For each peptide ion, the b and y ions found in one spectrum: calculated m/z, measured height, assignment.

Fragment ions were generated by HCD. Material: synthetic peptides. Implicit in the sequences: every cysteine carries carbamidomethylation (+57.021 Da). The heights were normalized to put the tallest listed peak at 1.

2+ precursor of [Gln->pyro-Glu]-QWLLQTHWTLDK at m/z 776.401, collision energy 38
BEGIN PEAKS
147.113; 0.47 [y1]
262.140; 0.72 [y2]
298.119; 0.39 [b2]
375.224; 0.24 [y3]
400.208; 0.06 [y6++]
411.203; 1.00 [b3]
450.732; 0.02 [y7++]
476.271; 0.44 [y4]
524.287; 0.16 [b4]
571.304; 0.04 [y9++]
652.345; 0.04 [b5]
662.351; 0.52 [y5]
753.393; 0.10 [b6]
799.410; 0.24 [y6]
890.452; 0.10 [b7]
900.457; 0.33 [y7]
1028.516; 0.14 [y8]
1076.531; 0.05 [b8]
1141.600; 0.17 [y9]
1177.579; 0.06 [b9]
END PEAKS

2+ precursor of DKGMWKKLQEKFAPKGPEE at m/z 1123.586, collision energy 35
BEGIN PEAKS
244.129; 0.03 [b2]
277.103; 0.02 [y2]
301.151; 0.08 [b3]
374.156; 0.23 [y3]
431.177; 0.36 [y4]
432.191; 0.15 [b4]
559.272; 0.21 [y5]
618.270; 0.15 [b5]
656.325; 1.00 [y6]
727.362; 0.24 [y7]
746.365; 0.18 [b6]
760.408; 0.02 [b12++]
795.927; 0.10 [b13++]
814.954; 0.03 [y14++]
874.430; 0.17 [y8]
907.994; 0.04 [y15++]
908.501; 0.11 [b15++]
937.011; 0.10 [b16++]
987.544; 0.12 [b8]
1002.025; 0.06 [y17++]
1002.525; 0.13 [y9]
1050.059; 0.04 [b18++]
1066.072; 0.16 [y18++]
1115.603; 0.12 [b9]
1131.568; 0.06 [y10]
1244.646; 0.04 [b10]
1259.627; 0.05 [y11]
1372.711; 0.11 [y12]
1500.806; 0.04 [y13]
1590.846; 0.03 [b13]
END PEAKS

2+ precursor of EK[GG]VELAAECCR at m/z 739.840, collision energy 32
BEGIN PEAKS
175.119; 0.10 [y1]
335.150; 0.04 [y2]
372.188; 0.19 [b2]
471.256; 0.16 [b3]
495.180; 0.19 [y3]
624.223; 0.20 [y4]
695.260; 0.42 [y5]
766.297; 0.77 [y6]
879.381; 0.57 [y7]
1008.424; 1.00 [y8]
1107.492; 0.97 [y9]
END PEAKS

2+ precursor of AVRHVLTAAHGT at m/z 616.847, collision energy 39
BEGIN PEAKS
120.066; 0.02 [y1]
171.113; 0.02 [b2]
177.087; 0.02 [y2]
314.146; 0.41 [y3]
327.214; 0.17 [b3]
338.716; 0.11 [b6++]
385.183; 0.07 [y4]
389.240; 0.23 [b7++]
424.759; 0.21 [b8++]
456.220; 0.02 [y5]
460.277; 0.12 [b9++]
464.273; 0.14 [b4]
528.807; 0.05 [b10++]
557.317; 0.04 [b11++]
563.341; 0.15 [b5]
670.352; 0.02 [y7]
676.425; 0.10 [b6]
777.473; 0.09 [b7]
848.510; 0.43 [b8]
919.547; 1.00 [b9]
END PEAKS

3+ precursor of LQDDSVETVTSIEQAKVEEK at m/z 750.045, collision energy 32
BEGIN PEAKS
147.113; 0.31 [y1]
242.150; 1.00 [b2]
276.155; 0.31 [y2]
357.177; 0.19 [b3]
405.198; 0.19 [y3]
504.266; 0.19 [y4]
631.335; 0.38 [y11++]
632.361; 0.31 [y5]
680.870; 0.12 [y12++]
703.398; 0.25 [y6]
731.393; 0.31 [y13++]
795.915; 0.50 [y14++]
831.457; 0.19 [y7]
845.449; 0.19 [y15++]
888.965; 0.25 [y16++]
946.478; 0.19 [y17++]
960.500; 0.56 [y8]
1003.992; 0.69 [y18++]
1073.584; 0.19 [y9]
1160.616; 0.50 [y10]
1261.663; 0.75 [y11]
1360.732; 0.19 [y12]
1461.780; 0.12 [y13]
1590.822; 0.06 [y14]
END PEAKS

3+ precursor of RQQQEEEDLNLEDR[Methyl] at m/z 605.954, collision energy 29
BEGIN PEAKS
189.135; 0.15 [y1]
271.146; 0.03 [b4++]
273.648; 0.04 [y4++]
285.167; 0.15 [b2]
304.162; 0.18 [y2]
335.667; 0.06 [b5++]
387.211; 0.03 [y6++]
400.188; 0.04 [b6++]
413.226; 0.28 [b3]
433.204; 0.51 [y3]
464.710; 0.04 [b7++]
522.223; 0.14 [b8++]
541.284; 0.37 [b4]
546.288; 0.55 [y4]
578.765; 0.03 [b9++]
660.331; 1.00 [y5]
670.327; 0.38 [b5]
692.329; 0.09 [b11++]
773.415; 0.21 [y6]
799.369; 0.35 [b6]
888.442; 0.35 [y7]
928.412; 0.17 [b7]
1017.485; 0.21 [y8]
1043.439; 0.94 [b8]
1146.527; 0.09 [y9]
1156.523; 0.09 [b9]
1270.566; 0.09 [b10]
END PEAKS

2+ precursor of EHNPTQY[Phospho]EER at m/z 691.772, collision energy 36
BEGIN PEAKS
175.119; 0.21 [y1]
267.109; 0.72 [b2]
304.162; 0.07 [y2]
381.152; 0.26 [b3]
501.700; 0.06 [y7++]
804.292; 0.06 [y5]
905.340; 0.25 [y6]
1002.393; 1.00 [y7]
1116.436; 0.36 [y8]
END PEAKS

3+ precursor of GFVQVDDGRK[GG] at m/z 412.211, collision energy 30
BEGIN PEAKS
205.097; 0.60 [b2]
209.132; 0.11 [y2++]
237.643; 0.01 [y3++]
261.156; 0.06 [y1]
295.156; 0.04 [y4++]
304.166; 0.14 [b3]
352.670; 0.09 [y5++]
402.204; 0.05 [y6++]
417.257; 0.19 [y2]
432.224; 0.04 [b4]
466.233; 0.02 [y7++]
474.278; 0.42 [y3]
589.305; 0.45 [y4]
704.332; 1.00 [y5]
803.401; 0.72 [y6]
931.459; 0.04 [y7]
END PEAKS

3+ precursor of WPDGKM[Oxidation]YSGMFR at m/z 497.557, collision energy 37
BEGIN PEAKS
175.119; 0.48 [y1]
284.139; 0.02 [b2]
322.187; 0.17 [y2]
453.228; 0.12 [y3]
510.249; 0.65 [y4]
518.241; 0.02 [y8++]
546.752; 0.08 [y9++]
597.281; 0.94 [y5]
604.265; 0.06 [y10++]
652.792; 0.07 [y11++]
760.345; 1.00 [y6]
907.380; 0.29 [y7]
1092.496; 0.05 [y9]
END PEAKS

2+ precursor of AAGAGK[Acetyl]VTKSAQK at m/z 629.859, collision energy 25
BEGIN PEAKS
143.081; 0.04 [b2]
147.113; 0.23 [y1]
200.103; 0.07 [b3]
271.140; 0.14 [b4]
275.171; 0.13 [y2]
328.162; 0.03 [b5]
346.208; 0.07 [y3]
433.241; 0.24 [y4]
466.282; 0.03 [y8++]
494.793; 0.25 [y9++]
498.267; 0.24 [b6]
530.311; 0.21 [y10++]
556.807; 0.12 [b12++]
558.822; 1.00 [y11++]
561.336; 0.12 [y5]
594.341; 0.28 [y12++]
597.336; 0.27 [b7]
662.383; 0.39 [y6]
698.383; 0.08 [b8]
761.452; 0.35 [y7]
826.478; 0.10 [b9]
913.510; 0.06 [b10]
931.557; 0.13 [y8]
984.547; 0.15 [b11]
988.579; 0.36 [y9]
1112.606; 0.29 [b12]
1116.637; 0.07 [y11]
END PEAKS